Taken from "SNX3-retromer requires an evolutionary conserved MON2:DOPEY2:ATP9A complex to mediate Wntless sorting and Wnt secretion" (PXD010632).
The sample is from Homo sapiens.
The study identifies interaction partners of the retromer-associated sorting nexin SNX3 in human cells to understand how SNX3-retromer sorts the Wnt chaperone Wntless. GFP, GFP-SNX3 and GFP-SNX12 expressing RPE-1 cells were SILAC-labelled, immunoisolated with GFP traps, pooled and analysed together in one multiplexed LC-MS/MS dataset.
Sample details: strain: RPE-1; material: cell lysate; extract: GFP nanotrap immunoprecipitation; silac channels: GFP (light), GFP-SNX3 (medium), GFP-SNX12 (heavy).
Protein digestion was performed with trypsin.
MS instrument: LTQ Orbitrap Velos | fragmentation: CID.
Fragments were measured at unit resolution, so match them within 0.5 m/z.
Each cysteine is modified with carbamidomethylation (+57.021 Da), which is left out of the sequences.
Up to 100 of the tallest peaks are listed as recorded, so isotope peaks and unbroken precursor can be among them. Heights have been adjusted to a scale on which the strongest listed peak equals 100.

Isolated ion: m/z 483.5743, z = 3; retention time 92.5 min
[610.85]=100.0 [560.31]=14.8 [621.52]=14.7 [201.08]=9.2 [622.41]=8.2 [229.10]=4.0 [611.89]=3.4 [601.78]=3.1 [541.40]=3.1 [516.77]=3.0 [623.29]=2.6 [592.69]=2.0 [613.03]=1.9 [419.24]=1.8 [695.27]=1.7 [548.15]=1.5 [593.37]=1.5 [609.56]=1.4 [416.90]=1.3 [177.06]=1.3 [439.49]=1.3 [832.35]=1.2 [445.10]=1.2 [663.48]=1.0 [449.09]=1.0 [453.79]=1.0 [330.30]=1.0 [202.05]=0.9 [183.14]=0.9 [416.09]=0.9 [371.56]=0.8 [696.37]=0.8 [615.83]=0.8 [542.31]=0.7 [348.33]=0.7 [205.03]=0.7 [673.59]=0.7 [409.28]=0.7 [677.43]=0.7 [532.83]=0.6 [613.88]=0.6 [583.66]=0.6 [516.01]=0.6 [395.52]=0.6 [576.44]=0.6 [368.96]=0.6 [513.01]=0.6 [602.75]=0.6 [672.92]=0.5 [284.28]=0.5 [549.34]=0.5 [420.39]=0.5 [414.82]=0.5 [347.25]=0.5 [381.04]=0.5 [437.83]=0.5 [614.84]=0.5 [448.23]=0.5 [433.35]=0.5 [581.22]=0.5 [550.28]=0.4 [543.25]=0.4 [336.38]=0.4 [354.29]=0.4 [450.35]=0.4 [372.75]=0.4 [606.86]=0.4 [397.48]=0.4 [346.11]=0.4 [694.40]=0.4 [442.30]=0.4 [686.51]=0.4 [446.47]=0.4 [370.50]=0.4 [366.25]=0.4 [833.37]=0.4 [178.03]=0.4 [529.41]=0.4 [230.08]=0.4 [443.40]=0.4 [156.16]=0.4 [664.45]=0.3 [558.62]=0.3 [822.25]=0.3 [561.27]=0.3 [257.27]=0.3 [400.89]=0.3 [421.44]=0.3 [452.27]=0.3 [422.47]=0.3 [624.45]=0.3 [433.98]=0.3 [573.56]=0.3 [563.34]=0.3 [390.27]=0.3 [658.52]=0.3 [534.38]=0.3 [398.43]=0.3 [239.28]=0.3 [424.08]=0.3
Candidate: DITSSIHFEAYR(+10)
Match confidence: 99%
Molecular formula: C58[13C]6H95N13[15N]4O21
Calculated mass: 1447.6971 Da
Error: +2.7 ppm
Matched intensity: 60%
Backbone bonds with an ion: 3 of 11
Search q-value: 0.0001
Protein: Septin-9 (SEPTIN9, Q9UHD8)
Position in protein: 550-561
Precursor neutral mass: 1447.701 Da
Residues the ladder does not order: D1-I2, S5-R12
Marked peaks: 610.85 -> y10²⁺; 560.31 -> y9²⁺; 201.08 -> a2; 229.10 -> b2; 601.78 -> y10-H2O²⁺; 516.77 -> y8²⁺